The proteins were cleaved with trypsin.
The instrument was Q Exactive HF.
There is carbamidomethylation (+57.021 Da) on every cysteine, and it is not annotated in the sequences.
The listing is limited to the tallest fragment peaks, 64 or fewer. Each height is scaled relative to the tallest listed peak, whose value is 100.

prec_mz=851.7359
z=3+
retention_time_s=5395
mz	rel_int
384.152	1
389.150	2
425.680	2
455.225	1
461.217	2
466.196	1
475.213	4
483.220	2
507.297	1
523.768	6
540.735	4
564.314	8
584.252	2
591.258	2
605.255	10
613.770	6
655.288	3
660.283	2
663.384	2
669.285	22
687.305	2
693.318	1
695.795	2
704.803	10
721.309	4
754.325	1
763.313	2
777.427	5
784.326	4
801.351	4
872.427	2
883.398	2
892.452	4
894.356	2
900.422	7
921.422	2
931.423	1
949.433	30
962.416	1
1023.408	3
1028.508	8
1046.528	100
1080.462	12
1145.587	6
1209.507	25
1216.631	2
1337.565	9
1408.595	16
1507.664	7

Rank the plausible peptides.
SVEMHHEVMEQAVPGDNVGFNVK (almost certain)

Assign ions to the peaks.
| m/z | ion |
|---|---|
| 384.152 | internal PGDN |
| 389.150 | internal MEQ |
| 425.680 | b7 2+ |
| 475.213 | b8 2+ |
| 483.220 | internal PGDNV |
| 507.297 | y4 |
| 523.768 | y10 2+ |
| 540.735 | b9 2+ |
| 564.314 | y5 |
| 584.252 | b5 |
| 605.255 | b10 2+ |
| 660.283 | b11-H2O 2+ |
| 663.384 | y6 |
| 669.285 | b11 2+ |
| 693.318 | a6 |
| 695.795 | b12-H2O 2+ |
| 704.803 | b12 2+ |
| 721.309 | b6 |
| 777.427 | y7 |
| 892.452 | y8 |
| 1028.508 | y10-H2O |
| 1046.528 | y10 |
| 1080.462 | b9 |
| 1145.587 | y11 |
| 1209.507 | b10 |
| 1216.631 | y12 |
| 1337.565 | b11 |
| 1408.595 | b12 |
| 1507.664 | b13 |

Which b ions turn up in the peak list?
b5, b6, b7, b8, b9, b10, b11, b12 and b13.

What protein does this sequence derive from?
Elongation factor 1-alpha (BN1205_013060, A0A0F7US18, Toxoplasma gondii), residues 277 to 299.